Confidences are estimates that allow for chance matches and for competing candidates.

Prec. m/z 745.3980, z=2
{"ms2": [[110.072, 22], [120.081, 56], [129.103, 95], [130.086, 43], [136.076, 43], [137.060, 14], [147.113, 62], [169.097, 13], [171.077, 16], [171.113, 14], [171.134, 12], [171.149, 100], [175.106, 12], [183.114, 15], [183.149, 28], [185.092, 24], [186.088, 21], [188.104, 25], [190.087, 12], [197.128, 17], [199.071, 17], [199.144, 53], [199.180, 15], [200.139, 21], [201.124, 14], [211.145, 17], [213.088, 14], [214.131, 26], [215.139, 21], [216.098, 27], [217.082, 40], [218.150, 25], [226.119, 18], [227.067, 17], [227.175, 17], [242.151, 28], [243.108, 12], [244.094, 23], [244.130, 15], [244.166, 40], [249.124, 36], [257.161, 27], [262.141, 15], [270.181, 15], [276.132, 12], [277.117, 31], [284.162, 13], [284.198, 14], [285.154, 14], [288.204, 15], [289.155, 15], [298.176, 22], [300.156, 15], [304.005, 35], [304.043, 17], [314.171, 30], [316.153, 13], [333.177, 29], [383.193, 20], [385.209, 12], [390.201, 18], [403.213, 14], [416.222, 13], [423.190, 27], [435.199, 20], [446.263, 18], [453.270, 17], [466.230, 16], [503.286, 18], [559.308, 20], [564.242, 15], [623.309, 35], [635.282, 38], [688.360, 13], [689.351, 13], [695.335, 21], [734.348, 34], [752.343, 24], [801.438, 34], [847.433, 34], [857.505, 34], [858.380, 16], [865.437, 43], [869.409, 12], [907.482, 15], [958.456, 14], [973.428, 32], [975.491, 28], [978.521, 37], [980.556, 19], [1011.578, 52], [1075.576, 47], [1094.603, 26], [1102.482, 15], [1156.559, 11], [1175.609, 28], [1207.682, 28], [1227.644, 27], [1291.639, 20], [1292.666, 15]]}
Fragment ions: y(1) +K 147.11; y(3) +M[Oxidation]E 423.19; y(5) +SI 623.31; y(6) +E 752.34; y(7) +I 865.44; y(8) +I 978.52; y(9) +P 1075.58; y(11) +DT 1291.64; b(2) +VV 199.14; b(3) +D 314.17; y(1)-H2O 129.10; y(1)-NH3 130.09; y(5)-CH4SO 559.31; y(6)-H2O 734.35; y(7)-CH4SO 801.44; y(7)-H2O 847.43; y(9)-CH4SO 1011.58; y(11)-CH4SO 1227.64; a(2) 171.15; internal-VDT 316.15; internal-PIIE 453.27
Suggested sequence: VVDTPIIESIM[Oxidation]EK [99%]
Molecular formula: C65H112N14O23S
Precursor mass error: +4.6 ppm
Share of listed intensity explained: 34%
Protein match: Type VI secretion protein, EvpB/VC_A0108 family (evpB, A0AAI8MPS7)
Observed mass: 1488.781 Da
Residues the ladder does not order: S9-I10, M11-E12

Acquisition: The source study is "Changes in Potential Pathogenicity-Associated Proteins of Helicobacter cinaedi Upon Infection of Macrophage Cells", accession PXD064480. In terms of species, the sample is from Helicobacter cinaedi CCUG 18818 = ATCC BAA-847. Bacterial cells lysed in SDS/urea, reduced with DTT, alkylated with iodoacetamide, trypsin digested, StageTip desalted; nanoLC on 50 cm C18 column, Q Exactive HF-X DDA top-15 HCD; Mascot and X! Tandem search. Recorded for this sample: strain: ATCC BAA-847. Proteolysis: trypsin.